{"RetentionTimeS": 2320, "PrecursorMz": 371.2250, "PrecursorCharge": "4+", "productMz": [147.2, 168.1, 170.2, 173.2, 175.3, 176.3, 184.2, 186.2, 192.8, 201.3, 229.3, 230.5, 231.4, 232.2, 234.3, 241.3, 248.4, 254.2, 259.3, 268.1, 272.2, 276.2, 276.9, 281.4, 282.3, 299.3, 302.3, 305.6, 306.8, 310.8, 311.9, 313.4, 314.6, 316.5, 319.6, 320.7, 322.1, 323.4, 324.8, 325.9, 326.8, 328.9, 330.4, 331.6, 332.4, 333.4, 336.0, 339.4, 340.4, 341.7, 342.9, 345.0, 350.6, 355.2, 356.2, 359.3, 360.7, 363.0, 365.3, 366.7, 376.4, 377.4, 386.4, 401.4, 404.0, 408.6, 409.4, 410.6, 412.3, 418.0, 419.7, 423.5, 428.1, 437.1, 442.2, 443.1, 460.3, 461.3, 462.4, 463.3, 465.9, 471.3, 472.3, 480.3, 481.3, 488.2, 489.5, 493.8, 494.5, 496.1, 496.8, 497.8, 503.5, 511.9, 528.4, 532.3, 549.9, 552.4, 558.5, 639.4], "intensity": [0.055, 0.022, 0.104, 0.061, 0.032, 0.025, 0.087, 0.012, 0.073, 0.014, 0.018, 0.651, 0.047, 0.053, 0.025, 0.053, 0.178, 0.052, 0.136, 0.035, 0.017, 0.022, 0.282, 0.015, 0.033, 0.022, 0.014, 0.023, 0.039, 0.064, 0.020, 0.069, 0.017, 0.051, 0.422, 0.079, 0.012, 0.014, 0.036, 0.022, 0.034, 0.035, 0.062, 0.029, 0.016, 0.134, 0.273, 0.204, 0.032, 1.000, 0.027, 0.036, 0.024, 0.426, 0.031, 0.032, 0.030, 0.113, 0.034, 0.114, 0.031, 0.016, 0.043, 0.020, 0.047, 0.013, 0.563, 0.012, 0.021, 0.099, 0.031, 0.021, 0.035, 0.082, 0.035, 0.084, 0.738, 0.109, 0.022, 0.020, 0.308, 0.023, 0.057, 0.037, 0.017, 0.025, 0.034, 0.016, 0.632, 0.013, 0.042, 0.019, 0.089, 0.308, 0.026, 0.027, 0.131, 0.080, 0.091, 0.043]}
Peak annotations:
184.2	b1^2
230.5	y4^2
232.2	y2
248.4	b2^2
276.9	b3^2
333.4	b4^2
339.4	a1
341.7	b5^3
363.0	y3
409.4	y5^2
460.3	y4
461.3	y4 iso1
465.9	y6^2
494.5	y7^2
511.9	b5^2
552.4	b3
558.5	y8^2
ID: [TMT6plex]-HQGLK[TMT6plex]PMGR
Reliability: 99%
Modifications: a TMT 6/10/11-plex tag on the N-terminus and a TMT 6/10/11-plex tag on K5 | Theoretical neutral mass: 1480.8702 Da | Mass error: +0.4 ppm | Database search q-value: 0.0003 | Source protein: 2'-phosphotransferase (PAPYR_717, A0ABQ8V0V5) | Residues: 125-133 | Residues whose order the peaks leave open: G8-R9

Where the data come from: Organism of origin: Paratrimastix pyriformis. Recorded for this sample: material: cells; tmt channels: differential centrifugation subcellular fractions (LOPIT). Digestion protease: trypsin. Precursors were fragmented using CID; instrument: Orbitrap Fusion. Expect fragment mass errors of up to 0.5 m/z.